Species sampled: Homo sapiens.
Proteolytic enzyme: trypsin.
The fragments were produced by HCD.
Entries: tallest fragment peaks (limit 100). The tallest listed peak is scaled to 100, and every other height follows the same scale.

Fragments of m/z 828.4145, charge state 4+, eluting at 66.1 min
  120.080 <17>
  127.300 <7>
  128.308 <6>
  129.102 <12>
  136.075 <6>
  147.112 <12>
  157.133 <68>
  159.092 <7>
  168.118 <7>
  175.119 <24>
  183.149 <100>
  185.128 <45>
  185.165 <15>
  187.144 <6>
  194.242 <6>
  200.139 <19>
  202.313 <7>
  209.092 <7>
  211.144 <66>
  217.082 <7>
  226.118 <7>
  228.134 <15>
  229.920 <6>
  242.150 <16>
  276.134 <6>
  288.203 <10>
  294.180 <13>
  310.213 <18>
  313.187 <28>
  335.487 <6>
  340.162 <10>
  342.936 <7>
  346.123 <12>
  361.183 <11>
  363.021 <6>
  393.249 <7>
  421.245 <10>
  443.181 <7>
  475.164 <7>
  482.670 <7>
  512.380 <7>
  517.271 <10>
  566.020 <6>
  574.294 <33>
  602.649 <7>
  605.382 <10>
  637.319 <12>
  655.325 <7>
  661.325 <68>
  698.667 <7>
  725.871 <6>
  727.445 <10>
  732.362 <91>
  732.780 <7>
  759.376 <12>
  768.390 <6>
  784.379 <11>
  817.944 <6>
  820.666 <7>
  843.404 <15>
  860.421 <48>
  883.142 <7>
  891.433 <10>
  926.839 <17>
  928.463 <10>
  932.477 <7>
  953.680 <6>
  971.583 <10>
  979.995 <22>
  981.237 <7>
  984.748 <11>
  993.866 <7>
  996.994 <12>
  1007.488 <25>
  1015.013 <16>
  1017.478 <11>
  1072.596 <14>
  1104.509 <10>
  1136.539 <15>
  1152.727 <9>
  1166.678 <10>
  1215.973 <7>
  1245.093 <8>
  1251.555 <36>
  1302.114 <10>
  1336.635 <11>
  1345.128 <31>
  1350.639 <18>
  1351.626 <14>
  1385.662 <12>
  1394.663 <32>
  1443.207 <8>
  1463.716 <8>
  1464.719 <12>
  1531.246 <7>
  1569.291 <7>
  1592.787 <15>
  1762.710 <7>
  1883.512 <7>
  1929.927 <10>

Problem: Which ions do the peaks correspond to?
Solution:
183.149: int(PI-CO)
732.362: y(8)
661.325: y(7)
157.133: a(2)
211.144: int(PI)
860.421: y(9)
185.128: b(2)
1251.555: y(12)
574.294: y(6)
1394.663: y(25) 2+
1345.128: y(24) 2+
313.187: b(3)
1007.488: y(10)
175.119: y(1)
310.213: int(PIV)
120.080: imm F
1015.013: y(19) 2+
242.150: int(LQ)
1136.539: y(11)
346.123: int(SEE)
1464.719: y(14) isotope
1385.662: y(25)-H2O 2+
361.183: y(3)
1336.635: b(12)-NH3
517.271: y(5)
1463.716: y(14)
226.118: int(QP)
655.325: int(PIVSEE)
159.092: imm W
475.164: int(SEEE)
217.082: int(SE)
276.134: int(FQ)

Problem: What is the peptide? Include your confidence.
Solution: {"ALQPIVSEEEWAHTKQLVDEFQASGGVGER": "99%"}

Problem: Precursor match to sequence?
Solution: The calculated m/z comes out at 828.4139, for an error of +0.7 ppm.

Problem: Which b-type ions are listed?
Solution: b2 and b3.